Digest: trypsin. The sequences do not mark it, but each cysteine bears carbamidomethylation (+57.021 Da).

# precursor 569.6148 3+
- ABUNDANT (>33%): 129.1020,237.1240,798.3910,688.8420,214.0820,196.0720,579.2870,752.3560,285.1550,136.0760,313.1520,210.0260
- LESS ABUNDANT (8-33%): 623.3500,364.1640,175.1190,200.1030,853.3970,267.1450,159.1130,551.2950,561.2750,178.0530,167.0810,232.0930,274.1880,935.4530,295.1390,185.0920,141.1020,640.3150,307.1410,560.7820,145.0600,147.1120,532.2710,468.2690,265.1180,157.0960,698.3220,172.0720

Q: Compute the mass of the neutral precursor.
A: Take the m/z, subtract 1.00728, multiply what remains by 3, and you get 1705.823 Da.

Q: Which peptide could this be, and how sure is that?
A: GSSVPSVSAHPSHIGCK (0.99)

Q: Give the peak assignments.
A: {"y1-H2O": 129.10, "y7": 798.39, "y13++": 688.84, "b3-H2O": 214.08, "int(PSVSAH)": 579.29, "b4-H2O": 313.15, "y3": 364.16, "b3": 232.09, "y8": 935.45, "y12++": 640.32, "y2": 307.14, "b2": 145.06, "y1": 147.11}

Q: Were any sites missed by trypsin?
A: None were missed.

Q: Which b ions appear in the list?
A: b2 and b3.

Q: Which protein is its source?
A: Endoglucanase 8 (CEL1, Q9CAC1), residues 412 to 428.

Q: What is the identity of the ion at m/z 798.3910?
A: That's y7 at m/z 798.3910, in other words the last 7 residues (PSHIGCK), charge 1+.